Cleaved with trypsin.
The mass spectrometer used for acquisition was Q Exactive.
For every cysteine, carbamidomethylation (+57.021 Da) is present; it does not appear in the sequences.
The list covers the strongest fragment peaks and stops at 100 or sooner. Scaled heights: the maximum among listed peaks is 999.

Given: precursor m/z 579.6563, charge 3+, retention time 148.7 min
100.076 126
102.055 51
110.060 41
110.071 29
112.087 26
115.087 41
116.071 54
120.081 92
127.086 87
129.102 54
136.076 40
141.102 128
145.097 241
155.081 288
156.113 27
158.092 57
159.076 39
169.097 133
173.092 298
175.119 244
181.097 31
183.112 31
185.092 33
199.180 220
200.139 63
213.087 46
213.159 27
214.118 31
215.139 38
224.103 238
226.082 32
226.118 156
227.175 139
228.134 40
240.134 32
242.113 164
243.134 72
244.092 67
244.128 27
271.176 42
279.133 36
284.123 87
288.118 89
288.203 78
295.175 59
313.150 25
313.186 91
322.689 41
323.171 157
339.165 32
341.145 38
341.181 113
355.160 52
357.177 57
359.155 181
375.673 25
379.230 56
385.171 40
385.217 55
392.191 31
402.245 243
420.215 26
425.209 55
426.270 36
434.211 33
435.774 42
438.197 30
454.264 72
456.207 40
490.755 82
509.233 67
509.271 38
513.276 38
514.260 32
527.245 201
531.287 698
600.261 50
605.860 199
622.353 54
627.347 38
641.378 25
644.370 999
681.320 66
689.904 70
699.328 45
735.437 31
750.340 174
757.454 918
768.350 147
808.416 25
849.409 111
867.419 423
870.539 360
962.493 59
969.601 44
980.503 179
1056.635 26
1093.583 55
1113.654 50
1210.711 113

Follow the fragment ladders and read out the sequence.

For the precursor at m/z 579.6563 in charge state 3+, the neutral mass is 1735.947 Da.

The y ladder begins at 19.018 (water plus a proton) and is read from the C-terminus:
y1 175.119: +156.101 = R
y2 288.203: +113.084 = L/I
y3 402.245: +114.042 = N
y4 531.287: +129.042 = E
y5 644.370: +113.083 = L/I
y6 757.454: +113.084 = L/I
y7 870.539: +113.085 = L/I
y8 969.601: +99.062 = V
y9 1056.635: +87.034 = S
y10 1113.654: +57.019 = G
y11 1210.711: +97.057 = P
Beyond the last y ion, up to the whole peptide (MH+): 526.24 = a stretch of undetermined residues

b series, N-terminal residue first, counted from a proton (1.007):
b2 173.092: +172.085 = perhaps A + T (order unknown)
b3 244.128: +71.036 = A
b4 359.155: +115.027 = D
b5 456.207: +97.052 = P
b6 527.245: +71.038 = A
b8 681.320: +154.075 = perhaps G + P (order unknown)
b9 768.350: +87.030 = S
b10 867.419: +99.069 = V
b11 980.503: +113.084 = L/I
b12 1093.583: +113.080 = L/I

These steps get as far as <172.085>ADPAPGSVLLLENLR, leaving the gaps open. L = Leu or Ile.

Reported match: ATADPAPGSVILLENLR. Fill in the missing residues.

AT weighs 172.085, for the gap of 172.085.
The peptide's calculated mass is 1735.947 Da.

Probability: 99%
What each peak is: 175.119 y1; 288.203 y2; 402.245 y3; 531.287 y4; 644.370 y5; 322.689 y5^2+; 757.454 y6; 379.230 y6^2+; 870.539 y7; 435.774 y7^2+; 969.601 y8; 1056.635 y9; 1113.654 y10; 1210.711 y11; 605.860 y11^2+; 641.378 y12^2+; 689.904 y13^2+; 173.092 b2; 244.128 b3; 359.155 b4; 456.207 b5; 527.245 b6; 681.320 b8; 768.350 b9; 867.419 b10; 980.503 b11; 1093.583 b12; 158.092 y1-NH3; 271.176 y2-NH3; 385.217 y3-NH3; 513.276 y4-H2O; 514.260 y4-NH3; 627.347 y5-NH3; 155.081 b2-H2O; 226.118 b3-H2O; 341.145 b4-H2O; 438.197 b5-H2O; 509.233 b6-H2O; 750.340 b9-H2O; 849.409 b10-H2O; 962.493 b11-H2O; 145.097 a2; 141.102 int(PA-CO); 169.097 int(PA); 185.092 int(DP-CO); 199.180 int(IL-CO); 200.139 int(NL-CO); 213.087 int(DP); 213.159 int(VI); 215.139 int(LE-CO); 224.103 int(PGS-H2O); 226.082 int(EN-H2O); 227.175 int(IL); 228.134 int(NL); 242.113 int(PGS); 243.134 int(LE); 244.092 int(EN); 284.123 int(ADP); 288.118 int(TAD); 313.150 int(APGS); 323.171 int(PAPG); 339.165 int(LEN-H2O); 341.181 int(PGSV); 355.160 int(ADPA); 357.177 int(LEN); 385.171 int(TADP); 454.264 int(PGSVI); 509.271 int(PAPGSV); 102.055 Imm-E; 112.087 Imm-R-NH3